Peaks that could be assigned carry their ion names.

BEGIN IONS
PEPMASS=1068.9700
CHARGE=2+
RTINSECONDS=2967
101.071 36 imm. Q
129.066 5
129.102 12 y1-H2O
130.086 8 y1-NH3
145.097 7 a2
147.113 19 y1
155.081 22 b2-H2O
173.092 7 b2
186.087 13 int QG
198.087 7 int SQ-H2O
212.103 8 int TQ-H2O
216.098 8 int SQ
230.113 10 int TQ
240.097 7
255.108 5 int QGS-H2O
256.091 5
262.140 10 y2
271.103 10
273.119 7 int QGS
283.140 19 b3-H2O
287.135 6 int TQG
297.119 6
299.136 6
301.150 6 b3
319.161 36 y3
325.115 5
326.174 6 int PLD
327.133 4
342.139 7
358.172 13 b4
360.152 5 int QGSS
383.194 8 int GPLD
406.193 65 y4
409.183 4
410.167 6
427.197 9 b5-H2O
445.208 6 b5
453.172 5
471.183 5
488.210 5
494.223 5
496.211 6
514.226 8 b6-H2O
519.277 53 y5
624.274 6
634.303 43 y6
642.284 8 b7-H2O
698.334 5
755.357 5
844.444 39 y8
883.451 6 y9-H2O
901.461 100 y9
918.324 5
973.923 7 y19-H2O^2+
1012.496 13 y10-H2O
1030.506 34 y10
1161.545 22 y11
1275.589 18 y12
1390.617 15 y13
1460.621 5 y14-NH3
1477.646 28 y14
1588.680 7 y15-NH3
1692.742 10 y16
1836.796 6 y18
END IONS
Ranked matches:
  ATQGSSQSDNMEGPLDLSGDK (prob. 99%)
Mods: none; Formula: C84H137N25O38S; Theoretical neutral mass: 2135.9277 Da; Mass error: -1.1 ppm; Backbone bonds with an ion: 17 of 20; From protein: LD01527p (ssp3, Q9VJ35); Organism: Drosophila melanogaster; Measured neutral mass: 2135.925 Da

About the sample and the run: The biological material was derived from Drosophila melanogaster. Protein cleavage by trypsin. Peptides were fragmented with HCD and the spectra were recorded on Q Exactive.